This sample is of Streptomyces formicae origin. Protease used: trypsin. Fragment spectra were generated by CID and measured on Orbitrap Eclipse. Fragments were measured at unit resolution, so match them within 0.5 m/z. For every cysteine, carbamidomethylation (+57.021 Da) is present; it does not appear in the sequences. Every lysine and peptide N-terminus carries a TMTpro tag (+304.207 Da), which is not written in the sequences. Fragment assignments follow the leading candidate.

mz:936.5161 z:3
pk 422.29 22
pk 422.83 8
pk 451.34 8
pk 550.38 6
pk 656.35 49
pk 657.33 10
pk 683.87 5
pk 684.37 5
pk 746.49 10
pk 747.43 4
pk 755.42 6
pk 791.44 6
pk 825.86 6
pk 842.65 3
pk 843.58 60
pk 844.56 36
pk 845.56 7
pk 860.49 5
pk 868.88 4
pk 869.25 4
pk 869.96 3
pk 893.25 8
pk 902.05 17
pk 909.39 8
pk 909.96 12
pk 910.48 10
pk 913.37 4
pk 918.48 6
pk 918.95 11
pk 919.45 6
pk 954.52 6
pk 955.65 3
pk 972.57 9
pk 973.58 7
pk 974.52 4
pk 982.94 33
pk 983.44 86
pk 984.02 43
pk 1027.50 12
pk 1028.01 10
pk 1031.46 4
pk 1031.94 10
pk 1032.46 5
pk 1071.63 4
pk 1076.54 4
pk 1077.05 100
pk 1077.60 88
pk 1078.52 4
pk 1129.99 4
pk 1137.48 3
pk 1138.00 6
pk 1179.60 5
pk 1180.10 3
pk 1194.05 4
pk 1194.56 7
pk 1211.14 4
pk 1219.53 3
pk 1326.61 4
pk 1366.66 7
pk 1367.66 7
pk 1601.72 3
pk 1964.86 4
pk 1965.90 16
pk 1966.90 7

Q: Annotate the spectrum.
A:
| m/z | ion |
|---|---|
| 1077.60 | a6 |
| 983.44 | b13 2+ |
| 843.58 | y5 |
| 844.56 | y5 M+1 |
| 422.29 | y5 2+ |
| 918.95 | b12 2+ |
| 746.49 | y4 |
| 1031.94 | b14 2+ |
| 972.57 | y6 |
| 909.39 | b12-H2O 2+ |
| 451.34 | y1 |
| 1366.66 | b8 |
| 1367.66 | b8 M+1 |
| 973.58 | y6 M+1 |
| 550.38 | y2 |
| 825.86 | b10 2+ |
| 954.52 | y6-H2O |
| 1179.60 | b17 2+ |
| 683.87 | b8 2+ |
| 747.43 | y4 M+1 |
| 1964.86 | b13 |
| 1071.63 | y7 |
| 868.88 | b11 2+ |
| 1219.53 | b7 |

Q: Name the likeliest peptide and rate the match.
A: RTDEWINFPWSVEPPVVK, almost certain

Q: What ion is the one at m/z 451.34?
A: m/z 451.34 is identified as y1, representing the last residue (K), charge 1+.

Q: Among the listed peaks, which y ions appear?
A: y1, y2, y4, y5, y6 and y7.